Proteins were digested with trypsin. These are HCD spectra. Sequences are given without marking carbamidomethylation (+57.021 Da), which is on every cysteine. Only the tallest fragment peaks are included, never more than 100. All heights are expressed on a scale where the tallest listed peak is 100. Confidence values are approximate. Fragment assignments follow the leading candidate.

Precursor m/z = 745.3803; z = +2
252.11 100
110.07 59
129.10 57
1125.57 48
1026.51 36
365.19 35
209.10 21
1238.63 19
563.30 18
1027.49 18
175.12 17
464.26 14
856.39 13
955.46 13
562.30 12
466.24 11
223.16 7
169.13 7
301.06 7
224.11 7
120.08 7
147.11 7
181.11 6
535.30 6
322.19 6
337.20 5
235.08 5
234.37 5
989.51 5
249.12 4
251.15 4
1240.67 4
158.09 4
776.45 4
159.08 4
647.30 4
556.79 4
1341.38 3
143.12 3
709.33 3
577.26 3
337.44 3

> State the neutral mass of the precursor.
1488.746 Da, i.e. (m/z − 1.00728) × 2.

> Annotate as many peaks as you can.
110.07  Imm-H
120.08  Imm-F
158.09  y1-NH3
175.12  y1
223.16  internal-HL-CO
224.11  a2
251.15  internal-HL
252.11  b2
337.20  a3
365.19  b3
464.26  b4
466.24  y3
535.30  b5
709.33  y5
955.46  y7
1026.51  y8
1125.57  y9

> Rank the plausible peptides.
(carb)-AHLVAVFNEYQR
P(correct): 99%
Alternative assignments: nothing close